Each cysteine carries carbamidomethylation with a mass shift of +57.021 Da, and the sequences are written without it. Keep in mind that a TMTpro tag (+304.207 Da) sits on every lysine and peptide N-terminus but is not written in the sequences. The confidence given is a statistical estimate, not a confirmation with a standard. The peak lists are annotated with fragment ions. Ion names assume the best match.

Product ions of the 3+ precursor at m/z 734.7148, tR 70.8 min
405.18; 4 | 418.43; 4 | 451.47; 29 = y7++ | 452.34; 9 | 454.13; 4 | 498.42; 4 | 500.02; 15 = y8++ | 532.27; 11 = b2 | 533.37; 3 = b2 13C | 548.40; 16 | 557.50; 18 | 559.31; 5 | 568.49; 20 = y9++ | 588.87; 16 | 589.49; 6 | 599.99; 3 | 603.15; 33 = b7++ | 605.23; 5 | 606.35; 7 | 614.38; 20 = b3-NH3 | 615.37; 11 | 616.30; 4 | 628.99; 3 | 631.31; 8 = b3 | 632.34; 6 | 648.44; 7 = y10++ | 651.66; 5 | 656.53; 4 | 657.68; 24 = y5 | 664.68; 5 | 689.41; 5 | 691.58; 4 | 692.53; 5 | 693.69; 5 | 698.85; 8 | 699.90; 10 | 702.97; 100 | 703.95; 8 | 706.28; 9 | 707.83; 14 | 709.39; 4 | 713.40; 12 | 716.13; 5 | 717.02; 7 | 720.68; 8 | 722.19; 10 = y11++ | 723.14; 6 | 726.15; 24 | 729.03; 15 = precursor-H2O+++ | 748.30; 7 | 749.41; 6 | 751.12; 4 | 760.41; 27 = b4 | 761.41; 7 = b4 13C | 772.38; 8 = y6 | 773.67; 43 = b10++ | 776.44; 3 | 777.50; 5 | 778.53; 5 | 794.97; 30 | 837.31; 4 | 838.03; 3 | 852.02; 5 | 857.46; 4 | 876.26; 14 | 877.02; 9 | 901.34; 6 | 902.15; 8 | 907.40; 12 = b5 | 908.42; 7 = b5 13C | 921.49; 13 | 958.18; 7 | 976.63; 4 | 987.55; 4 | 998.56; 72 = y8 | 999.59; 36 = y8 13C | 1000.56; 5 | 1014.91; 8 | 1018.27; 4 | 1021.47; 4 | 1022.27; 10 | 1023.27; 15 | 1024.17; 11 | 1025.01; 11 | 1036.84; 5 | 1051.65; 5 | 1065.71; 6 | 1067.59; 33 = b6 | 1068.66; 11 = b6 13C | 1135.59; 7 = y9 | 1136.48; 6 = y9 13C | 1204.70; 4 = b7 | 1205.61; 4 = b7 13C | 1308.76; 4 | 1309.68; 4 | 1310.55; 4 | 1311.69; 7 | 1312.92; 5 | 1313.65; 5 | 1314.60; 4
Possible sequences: {"NIVEFCHPEDQQLLR": 0.99}
Modifications: only the fixed ones
Formula: C90[13C]7H153N25[15N]2O29S
Calculated mass: 2201.1224 Da
Bond coverage: 9 of 14
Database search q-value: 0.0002
Organism: Homo sapiens
Order taken from the database: N1-I2, Q11-R15

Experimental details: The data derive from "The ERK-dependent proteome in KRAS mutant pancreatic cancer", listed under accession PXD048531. The biological source of the sample is Homo sapiens. The protease used was trypsin. How were the spectra acquired? On Orbitrap Fusion Lumos, using CID. Fragment masses are of low resolution, good to about 0.5 m/z.